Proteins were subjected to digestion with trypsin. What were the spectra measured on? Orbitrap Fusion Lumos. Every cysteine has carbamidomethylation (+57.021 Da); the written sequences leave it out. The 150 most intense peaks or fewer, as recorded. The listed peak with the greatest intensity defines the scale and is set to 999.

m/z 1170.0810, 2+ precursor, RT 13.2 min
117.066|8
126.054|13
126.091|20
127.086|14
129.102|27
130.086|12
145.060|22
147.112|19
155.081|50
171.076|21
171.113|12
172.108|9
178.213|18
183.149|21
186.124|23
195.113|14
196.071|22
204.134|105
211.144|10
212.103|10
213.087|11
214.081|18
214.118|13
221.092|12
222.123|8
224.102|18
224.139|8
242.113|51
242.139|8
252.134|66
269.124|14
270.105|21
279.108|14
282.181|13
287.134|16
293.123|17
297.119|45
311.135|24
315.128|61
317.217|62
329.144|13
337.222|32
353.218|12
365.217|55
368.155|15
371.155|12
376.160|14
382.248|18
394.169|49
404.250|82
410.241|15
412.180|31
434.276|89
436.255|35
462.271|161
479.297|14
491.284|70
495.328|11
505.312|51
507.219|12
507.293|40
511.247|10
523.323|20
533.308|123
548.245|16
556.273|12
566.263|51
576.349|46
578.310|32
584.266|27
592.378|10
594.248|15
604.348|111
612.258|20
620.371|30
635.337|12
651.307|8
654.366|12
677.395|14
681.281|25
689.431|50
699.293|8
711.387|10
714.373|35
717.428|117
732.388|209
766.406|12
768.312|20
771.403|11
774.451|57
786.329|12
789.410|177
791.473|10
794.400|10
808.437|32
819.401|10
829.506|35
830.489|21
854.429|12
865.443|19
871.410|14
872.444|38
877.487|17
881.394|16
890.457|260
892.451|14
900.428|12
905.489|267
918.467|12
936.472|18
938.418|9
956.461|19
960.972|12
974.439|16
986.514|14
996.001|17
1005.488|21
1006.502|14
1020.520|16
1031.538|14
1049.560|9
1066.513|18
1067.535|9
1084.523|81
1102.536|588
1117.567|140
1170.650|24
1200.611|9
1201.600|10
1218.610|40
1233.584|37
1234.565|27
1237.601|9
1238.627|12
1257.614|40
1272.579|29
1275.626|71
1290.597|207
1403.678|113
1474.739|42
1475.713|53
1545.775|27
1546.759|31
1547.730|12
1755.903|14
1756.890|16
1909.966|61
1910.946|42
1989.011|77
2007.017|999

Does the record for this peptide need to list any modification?
No modification to report.

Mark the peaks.
147.112 is y1+; 204.134 is y2+; 317.217 is y3+; 404.250 is y4+; 491.284 is y5+; 578.310 is y6+; 635.337 is y7+; 732.388 is y8+; 789.410 is y9+; 890.457 is y10+; 1005.488 is y11+; 1102.536 is y12+; 1233.584 is y13+; 1290.597 is y14+; 1403.678 is y15+; 1474.739 is y16+; 1545.775 is y17+; 1755.903 is y19+; 1909.966 is y21+; 2007.017 is y22+; 145.060 is b2+; 584.266 is b7+; 794.400 is b9+; 865.443 is b10+; 936.472 is b11+; 1049.560 is b12+; 1237.601 is b14+; 129.102 is y1-H2O+; 130.086 is y1-NH3+; 186.124 is y2-H2O+; 714.373 is y8-H2O+; 771.403 is y9-H2O+; 872.444 is y10-H2O+; 1084.523 is y12-H2O+; 1272.579 is y14-H2O+; 1989.011 is y22-H2O+; 214.081 is b3-H2O+; 315.128 is b4-H2O+; 412.180 is b5-H2O+; 566.263 is b7-H2O+; 918.467 is b11-H2O+; 1031.538 is b12-H2O+; 117.066 is a2+; 556.273 is a7+; 766.406 is a9+; 127.086 is internal-PG-CO; 155.081 is internal-PG; 171.113 is internal-LG; 183.149 is internal-PI-CO; 195.113 is internal-PP; 211.144 is internal-PI; 212.103 is internal-GPG; 213.087 is internal-PD; 224.102 is internal-PGS-H2O; 242.113 is internal-PGS; 252.134 is internal-PPG; 282.181 is internal-PIA; 329.144 is internal-PGSS; 353.218 is internal-PIAA; 365.217 is internal-PGPI; 371.155 is internal-PDTG; 436.255 is internal-PGPIA; 462.271 is internal-PPGPI; 507.293 is internal-PGPIAA; 523.323 is internal-PIAALG; 533.308 is internal-PPGPIA

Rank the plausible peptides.
1) GSSTPPGPIAALGMPDTGPGSSSLGK | confident, 99%

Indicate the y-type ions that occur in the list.
y1, y2, y3, y4, y5, y6, y7, y8, y9, y10, y11, y12, y13, y14, y15, y16, y17, y19, y21 and y22.

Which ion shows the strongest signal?
m/z 2007.017 is assigned as y22+, that is, the last 22 residues (PPGPIAALGMPDTGPGSSSLGK), charge 1+.